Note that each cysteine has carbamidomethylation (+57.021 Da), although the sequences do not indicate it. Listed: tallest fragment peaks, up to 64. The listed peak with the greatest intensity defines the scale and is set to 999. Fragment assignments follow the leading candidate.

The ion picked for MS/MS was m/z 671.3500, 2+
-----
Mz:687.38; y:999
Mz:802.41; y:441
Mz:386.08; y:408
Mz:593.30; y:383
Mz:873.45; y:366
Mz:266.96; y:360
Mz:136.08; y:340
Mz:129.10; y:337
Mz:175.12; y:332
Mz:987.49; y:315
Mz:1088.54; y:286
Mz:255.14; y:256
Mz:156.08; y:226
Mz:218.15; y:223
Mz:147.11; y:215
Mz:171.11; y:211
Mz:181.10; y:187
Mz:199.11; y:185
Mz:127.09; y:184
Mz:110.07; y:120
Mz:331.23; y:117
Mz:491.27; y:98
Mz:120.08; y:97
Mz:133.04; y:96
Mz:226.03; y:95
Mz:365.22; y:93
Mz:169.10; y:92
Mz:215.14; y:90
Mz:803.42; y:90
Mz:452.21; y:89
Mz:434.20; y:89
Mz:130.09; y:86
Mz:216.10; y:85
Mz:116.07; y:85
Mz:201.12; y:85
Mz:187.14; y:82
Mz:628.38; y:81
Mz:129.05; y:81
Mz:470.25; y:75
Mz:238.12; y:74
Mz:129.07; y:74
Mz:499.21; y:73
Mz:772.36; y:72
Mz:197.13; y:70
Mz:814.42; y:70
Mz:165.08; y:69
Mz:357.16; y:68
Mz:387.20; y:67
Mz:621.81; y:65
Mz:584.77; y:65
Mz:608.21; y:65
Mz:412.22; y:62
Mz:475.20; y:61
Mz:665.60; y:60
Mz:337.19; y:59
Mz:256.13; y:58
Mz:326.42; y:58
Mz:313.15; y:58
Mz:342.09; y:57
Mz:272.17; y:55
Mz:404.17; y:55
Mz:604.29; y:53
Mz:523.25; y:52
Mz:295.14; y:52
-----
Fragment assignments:
  129.10 a(2)
  130.09 y(1)-NH3
  133.04 immonium C(cam)
  147.11 y(1)
  171.11 internal-PT-CO
  181.10 internal-PT-H2O
  197.13 internal-PV
  199.11 internal-PT
  201.12 y(2)-NH3
  216.10 internal-TN
  218.15 y(2)
  238.12 internal-GPT-H2O
  256.13 internal-GPT
  295.14 internal-PTN-H2O
  313.15 internal-PTN
  331.23 y(3)
  337.19 b(4)-H2O
  357.16 internal-PVC
  452.21 b(5)-NH3
  491.27 y(4)
  499.21 internal-PTNAD
  523.25 b(6)-NH3
  593.30 y(11)++
  621.81 y(12)++
  687.38 y(6)
  802.41 y(7)
  873.45 y(8)
  987.49 y(9)
  1088.54 y(10)
Top hit: VGPTNADPVCLAK
Conf.: 0.90
Molecular formula: C57H96N16O19S
Error: +7.2 ppm
Share of listed intensity explained: 56%
Backbone bonds with an ion: 11 of 12
Stretches of unproven order: P8-V9

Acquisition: Biological source: Homo sapiens. The method of fragmentation was HCD.